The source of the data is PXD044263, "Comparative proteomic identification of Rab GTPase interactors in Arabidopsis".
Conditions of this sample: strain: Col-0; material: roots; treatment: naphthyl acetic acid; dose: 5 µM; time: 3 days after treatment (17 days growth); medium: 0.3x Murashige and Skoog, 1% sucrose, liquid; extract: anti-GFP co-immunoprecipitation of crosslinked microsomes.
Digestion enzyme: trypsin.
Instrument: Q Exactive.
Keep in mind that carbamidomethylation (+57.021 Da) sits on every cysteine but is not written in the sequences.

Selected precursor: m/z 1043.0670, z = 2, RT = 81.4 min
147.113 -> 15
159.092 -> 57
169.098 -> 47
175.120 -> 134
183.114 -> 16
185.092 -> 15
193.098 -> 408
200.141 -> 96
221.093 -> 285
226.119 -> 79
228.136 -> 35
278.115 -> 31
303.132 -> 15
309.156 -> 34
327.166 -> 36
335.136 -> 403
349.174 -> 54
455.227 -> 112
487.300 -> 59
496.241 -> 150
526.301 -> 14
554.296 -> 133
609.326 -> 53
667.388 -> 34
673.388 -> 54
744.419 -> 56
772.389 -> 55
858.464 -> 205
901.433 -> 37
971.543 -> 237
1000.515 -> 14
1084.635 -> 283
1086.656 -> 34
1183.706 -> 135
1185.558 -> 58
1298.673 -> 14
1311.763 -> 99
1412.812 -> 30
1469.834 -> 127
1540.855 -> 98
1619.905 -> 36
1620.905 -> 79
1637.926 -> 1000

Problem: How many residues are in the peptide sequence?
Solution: It contains 19 residues.

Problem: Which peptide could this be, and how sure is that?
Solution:
1. GYNIPAGTQVIINAWAIQR (0.99)

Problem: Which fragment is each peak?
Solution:
y1	175.12
y4	487.30
y5	673.39
y6	744.42
y7	858.46
y8	971.54
y9	1084.64
y10	1183.71
y11	1311.76
y12	1412.81
y13	1469.83
y14	1540.86
y15	1637.93
b2	221.09
b3	335.14
y15-H2O	1619.91
y15-NH3	1620.91
a2	193.10
int(PA)	169.10
int(NI-CO)	200.14
int(PAG)	226.12
int(NI)	228.14
int(YN)	278.12
int(PAGT)	327.17
int(PAGTQ)	455.23
int(PAGTQV)	554.30
imm(W)	159.09

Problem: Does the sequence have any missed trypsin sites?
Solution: Zero missed sites.

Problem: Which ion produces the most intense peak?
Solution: Peak m/z 1637.926 -> y15: the last 15 residues (PAGTQVIINAWAIQR), charge 1+.

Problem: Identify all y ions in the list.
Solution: y1, y4, y5, y6, y7, y8, y9, y10, y11, y12, y13, y14 and y15.

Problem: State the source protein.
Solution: Cytochrome P450 71A19 (CYP71A19, Q9T0K0), residues 374 to 392; the same sequence is also encoded elsewhere (other genes: 3).